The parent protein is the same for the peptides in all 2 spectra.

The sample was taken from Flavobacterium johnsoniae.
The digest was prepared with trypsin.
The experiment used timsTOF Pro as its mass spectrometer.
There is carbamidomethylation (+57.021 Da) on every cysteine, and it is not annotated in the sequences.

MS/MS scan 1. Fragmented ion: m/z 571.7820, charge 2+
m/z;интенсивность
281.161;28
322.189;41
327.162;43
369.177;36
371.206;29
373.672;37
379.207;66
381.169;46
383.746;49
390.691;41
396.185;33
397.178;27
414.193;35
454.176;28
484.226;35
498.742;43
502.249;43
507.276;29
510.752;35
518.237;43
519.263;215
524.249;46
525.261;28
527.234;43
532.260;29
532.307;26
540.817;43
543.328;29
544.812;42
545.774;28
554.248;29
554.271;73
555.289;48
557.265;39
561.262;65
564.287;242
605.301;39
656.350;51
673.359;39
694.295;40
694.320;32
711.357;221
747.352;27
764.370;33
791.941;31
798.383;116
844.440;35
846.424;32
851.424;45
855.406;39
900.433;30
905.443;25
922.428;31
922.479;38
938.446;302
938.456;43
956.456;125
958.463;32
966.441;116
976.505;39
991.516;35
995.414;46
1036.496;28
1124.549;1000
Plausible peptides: {"SVTGSFGQGFR": 0.99}
What each peak is:
938.45: y(9)-H2O
564.29: y(5)
711.36: y(6)
519.26: y(10)-H2O++
956.46: y(9)
798.38: y(7)
379.21: y(3)
561.26: b(6)-H2O
327.16: b(4)-H2O
322.19: y(2)
390.69: y(7)-H2O++
855.41: y(8)
414.19: b(5)-H2O
764.37: b(8)
694.32: y(6)-NH3
507.28: y(4)

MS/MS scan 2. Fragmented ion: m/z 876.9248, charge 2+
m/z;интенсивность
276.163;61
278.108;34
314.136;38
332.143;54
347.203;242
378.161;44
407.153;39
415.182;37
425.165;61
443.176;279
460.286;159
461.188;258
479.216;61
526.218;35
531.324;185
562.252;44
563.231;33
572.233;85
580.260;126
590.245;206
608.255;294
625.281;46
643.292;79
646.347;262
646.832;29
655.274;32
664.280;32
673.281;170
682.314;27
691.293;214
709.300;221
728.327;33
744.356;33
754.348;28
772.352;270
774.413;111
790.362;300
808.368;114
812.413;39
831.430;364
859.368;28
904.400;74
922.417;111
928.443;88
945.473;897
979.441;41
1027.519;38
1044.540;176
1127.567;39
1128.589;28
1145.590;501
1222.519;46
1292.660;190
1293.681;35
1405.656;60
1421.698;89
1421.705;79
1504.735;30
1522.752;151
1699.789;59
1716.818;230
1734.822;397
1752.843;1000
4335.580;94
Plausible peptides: {"ETTEFTVNGQDALATR": 0.99}
What each peak is:
1752.84: precursor
945.47: y(9)
1145.59: y(11)
831.43: y(8)
790.36: b(7)-H2O
608.26: b(5)
443.18: b(4)-H2O
646.35: y(6)
461.19: b(4)
347.20: y(3)
709.30: b(6)
691.29: b(6)-H2O
590.25: b(5)-H2O
1292.66: y(12)
531.32: y(5)
1044.54: y(10)
460.29: y(4)
1522.75: y(14)
580.26: a(5)
808.37: b(7)
922.42: b(8)
774.41: y(7)
928.44: y(9)-NH3
1421.71: y(13)
904.40: b(8)-H2O
479.22: TTEF internal
276.16: y(2)
332.14: b(3)
1222.52: b(11)
979.44: b(9)
1127.57: y(11)-H2O
812.41: y(15)++
1027.52: y(10)-NH3
314.14: b(3)-H2O
1504.74: y(14)-H2O
646.83: y(12)++

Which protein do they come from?
Outer membrane protein beta-barrel domain-containing protein (BKM63_07515, A0A1J7CAI1).

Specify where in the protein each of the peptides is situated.
SVTGSFGQGFR (68-78), ETTEFTVNGQDALATR (237-252).

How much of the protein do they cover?
The sequence coverage is 27 of 307 residues, equal to 9%.